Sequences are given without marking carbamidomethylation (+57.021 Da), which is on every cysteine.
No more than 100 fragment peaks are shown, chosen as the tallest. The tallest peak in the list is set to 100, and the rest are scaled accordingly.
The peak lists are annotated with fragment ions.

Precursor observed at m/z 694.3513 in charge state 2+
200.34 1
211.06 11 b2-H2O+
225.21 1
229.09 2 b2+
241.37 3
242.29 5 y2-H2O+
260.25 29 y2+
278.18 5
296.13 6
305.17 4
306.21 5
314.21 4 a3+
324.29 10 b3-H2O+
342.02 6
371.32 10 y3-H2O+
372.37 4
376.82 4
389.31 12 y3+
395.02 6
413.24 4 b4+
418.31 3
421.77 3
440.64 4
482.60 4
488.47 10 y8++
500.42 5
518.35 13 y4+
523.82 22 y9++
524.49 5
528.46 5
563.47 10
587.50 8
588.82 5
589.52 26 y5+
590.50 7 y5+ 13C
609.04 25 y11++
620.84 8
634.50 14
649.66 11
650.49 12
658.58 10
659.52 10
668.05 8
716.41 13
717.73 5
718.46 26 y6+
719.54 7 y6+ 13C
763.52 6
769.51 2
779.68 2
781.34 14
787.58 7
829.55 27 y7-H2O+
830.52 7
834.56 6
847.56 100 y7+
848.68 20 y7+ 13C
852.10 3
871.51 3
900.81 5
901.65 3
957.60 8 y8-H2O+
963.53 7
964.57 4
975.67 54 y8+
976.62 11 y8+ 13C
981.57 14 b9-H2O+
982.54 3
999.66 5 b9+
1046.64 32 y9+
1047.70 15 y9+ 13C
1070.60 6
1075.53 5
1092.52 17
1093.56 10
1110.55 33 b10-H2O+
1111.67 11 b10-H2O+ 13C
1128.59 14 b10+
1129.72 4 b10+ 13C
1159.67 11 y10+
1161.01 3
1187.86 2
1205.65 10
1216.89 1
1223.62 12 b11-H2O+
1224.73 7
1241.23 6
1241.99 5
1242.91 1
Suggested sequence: [Acetyl]-EGIAKEEAEELK
ID confidence: fairly confident, 85%
Other contenders: something unlisted - doubtful, 15%
Modifications: acetylation on the N-terminus | Formula: C59H98N14O24 | Calculated monoisotopic mass: 1386.6878 Da | Protein's organism: Bacillus subtilis | Measured neutral mass: 1386.688 Da | Residues the ladder does not order: L11-K12

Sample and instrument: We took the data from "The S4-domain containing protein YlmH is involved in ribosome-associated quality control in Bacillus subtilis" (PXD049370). organism=Bacillus subtilis subsp. subtilis str. 168. The sample: strain: 168; material: cells; medium: LB; extract: anti-FLAG affinity pull-down, in-gel tryptic digest. Digestion protease: trypsin. The mass spectrometer used for acquisition was Q Exactive Plus. Fragments were measured at unit resolution, so match them within 0.5 m/z.